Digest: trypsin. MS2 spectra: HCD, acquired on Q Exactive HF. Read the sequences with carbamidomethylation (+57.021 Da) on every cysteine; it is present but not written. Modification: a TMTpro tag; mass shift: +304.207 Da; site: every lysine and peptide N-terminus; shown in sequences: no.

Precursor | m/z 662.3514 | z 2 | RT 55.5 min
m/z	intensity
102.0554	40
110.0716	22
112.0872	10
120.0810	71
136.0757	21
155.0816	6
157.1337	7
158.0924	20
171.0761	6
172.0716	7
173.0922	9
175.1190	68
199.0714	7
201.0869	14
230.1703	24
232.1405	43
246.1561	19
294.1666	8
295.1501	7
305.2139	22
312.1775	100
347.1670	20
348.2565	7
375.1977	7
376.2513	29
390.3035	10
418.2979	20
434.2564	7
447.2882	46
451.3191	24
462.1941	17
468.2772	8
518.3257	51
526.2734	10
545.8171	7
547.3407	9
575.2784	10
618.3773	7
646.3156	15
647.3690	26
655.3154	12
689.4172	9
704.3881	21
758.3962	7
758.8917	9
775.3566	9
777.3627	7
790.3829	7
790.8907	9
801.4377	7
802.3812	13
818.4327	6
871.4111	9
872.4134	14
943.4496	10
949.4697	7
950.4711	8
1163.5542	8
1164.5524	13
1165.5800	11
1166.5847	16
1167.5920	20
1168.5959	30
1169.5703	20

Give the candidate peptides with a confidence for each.
IEAAMEEAR
Estimated confidence: near certain

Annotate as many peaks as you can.
175.12 (y1); 246.16 (y2); 375.20 (y3); 777.36 (y7); 418.30 (b1); 547.34 (b2); 618.38 (b3); 689.42 (b4); 158.09 (y1-NH3); 390.30 (a1); 102.06 (imm. E); 112.09 (imm. R-NH3); 305.21 (cleaved tag)
Likely interfering peptide: AAAEGNTDFFEVDHR [z=3] - 312.18 (y2); 447.29 (b2); 518.33 (b3); 526.27 (y4); 647.37 (b4); 655.32 (y5); 704.39 (b5); 802.38 (y6); 818.43 (b6)